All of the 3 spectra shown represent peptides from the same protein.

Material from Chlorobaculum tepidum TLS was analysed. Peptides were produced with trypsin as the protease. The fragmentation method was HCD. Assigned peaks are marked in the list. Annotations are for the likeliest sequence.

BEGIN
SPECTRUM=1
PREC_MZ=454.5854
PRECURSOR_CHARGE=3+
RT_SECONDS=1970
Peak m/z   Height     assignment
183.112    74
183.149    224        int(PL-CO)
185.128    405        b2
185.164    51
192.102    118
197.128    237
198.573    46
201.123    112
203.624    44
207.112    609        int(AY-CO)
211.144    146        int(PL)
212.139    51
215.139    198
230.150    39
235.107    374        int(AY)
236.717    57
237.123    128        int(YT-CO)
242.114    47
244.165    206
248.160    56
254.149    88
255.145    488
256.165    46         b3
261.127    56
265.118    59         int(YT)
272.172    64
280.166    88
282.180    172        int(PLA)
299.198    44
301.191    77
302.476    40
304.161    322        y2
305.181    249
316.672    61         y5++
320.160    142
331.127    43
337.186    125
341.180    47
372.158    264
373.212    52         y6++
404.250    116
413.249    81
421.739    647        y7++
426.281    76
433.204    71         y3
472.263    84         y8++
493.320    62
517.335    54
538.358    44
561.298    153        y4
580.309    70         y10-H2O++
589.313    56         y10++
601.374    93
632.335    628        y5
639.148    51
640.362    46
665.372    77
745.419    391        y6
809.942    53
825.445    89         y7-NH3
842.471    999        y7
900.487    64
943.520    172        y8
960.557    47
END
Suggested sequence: ALAYTPLAKEER
Confidence: near certain, 99%

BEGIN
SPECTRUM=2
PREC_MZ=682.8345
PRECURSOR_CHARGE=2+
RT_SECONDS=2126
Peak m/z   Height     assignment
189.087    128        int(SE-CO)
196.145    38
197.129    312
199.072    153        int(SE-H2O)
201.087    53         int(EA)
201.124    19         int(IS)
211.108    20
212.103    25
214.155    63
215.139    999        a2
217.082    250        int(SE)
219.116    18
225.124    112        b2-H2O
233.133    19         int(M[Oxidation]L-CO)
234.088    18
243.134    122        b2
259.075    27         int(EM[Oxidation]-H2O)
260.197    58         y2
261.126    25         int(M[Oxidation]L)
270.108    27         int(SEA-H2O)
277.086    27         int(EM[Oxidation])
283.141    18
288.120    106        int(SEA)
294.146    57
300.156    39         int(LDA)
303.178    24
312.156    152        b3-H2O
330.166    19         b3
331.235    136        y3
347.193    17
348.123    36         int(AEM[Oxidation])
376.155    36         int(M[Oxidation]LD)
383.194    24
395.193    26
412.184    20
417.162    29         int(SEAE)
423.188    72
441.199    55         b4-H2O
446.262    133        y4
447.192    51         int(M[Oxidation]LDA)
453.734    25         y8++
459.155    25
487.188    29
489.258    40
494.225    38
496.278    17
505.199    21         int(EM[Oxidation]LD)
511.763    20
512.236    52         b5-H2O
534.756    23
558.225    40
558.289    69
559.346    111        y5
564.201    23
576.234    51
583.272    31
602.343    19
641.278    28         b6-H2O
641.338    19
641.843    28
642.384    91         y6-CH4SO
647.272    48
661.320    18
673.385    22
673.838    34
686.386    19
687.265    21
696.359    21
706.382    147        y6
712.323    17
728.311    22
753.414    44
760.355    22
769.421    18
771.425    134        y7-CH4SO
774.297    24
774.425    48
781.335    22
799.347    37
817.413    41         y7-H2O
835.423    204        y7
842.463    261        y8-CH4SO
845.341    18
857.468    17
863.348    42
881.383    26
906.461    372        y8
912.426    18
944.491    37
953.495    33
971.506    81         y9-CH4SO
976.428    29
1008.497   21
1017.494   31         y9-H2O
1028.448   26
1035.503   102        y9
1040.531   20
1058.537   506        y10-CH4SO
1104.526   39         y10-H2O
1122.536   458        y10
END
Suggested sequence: EISEAEM[Oxidation]LDAIK
Confidence: near certain, 99%

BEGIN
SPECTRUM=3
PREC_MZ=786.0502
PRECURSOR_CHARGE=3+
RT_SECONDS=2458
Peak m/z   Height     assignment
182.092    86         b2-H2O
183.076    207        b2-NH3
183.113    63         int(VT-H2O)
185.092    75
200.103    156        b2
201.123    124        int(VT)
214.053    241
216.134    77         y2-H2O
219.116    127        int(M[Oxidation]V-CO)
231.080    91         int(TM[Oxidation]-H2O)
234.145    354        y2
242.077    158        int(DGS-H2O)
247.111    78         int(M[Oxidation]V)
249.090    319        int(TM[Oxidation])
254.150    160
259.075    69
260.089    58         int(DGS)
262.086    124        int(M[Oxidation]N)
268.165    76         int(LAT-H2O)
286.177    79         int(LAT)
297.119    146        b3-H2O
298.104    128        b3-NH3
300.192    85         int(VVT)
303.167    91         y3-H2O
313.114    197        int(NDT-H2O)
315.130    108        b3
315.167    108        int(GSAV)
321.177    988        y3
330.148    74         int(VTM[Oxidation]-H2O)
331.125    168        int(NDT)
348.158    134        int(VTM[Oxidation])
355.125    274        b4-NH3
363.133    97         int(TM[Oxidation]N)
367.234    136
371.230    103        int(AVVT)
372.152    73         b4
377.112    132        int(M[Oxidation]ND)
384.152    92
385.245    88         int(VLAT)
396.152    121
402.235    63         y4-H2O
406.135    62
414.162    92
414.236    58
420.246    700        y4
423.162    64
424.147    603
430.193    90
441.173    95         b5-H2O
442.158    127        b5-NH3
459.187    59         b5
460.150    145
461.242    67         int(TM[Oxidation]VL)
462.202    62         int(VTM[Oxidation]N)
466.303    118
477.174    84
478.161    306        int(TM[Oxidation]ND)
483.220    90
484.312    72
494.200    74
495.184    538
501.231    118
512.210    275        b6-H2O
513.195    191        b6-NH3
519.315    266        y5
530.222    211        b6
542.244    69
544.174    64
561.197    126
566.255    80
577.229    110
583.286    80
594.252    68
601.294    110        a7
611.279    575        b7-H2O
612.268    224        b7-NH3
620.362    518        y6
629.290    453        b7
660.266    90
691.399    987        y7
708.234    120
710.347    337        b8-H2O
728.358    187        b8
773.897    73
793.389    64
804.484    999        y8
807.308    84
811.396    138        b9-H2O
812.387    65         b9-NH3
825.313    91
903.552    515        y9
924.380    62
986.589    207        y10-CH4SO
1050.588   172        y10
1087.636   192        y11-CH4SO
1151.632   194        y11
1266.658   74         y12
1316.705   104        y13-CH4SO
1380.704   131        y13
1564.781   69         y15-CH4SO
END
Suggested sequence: QADGSAVVTM[Oxidation]NDTM[Oxidation]VLATVVSSK
Confidence: near certain, 99%

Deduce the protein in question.
Polyribonucleotide nucleotidyltransferase (pnp, Q8KBY3).

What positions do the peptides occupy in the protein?
QADGSAVVTMNDTMVLATVVSSK (25-47), EISEAEMLDAIK (195-206), ALAYTPLAKEER (256-267).

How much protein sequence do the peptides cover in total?
6% coverage, from 47 of 733 residues.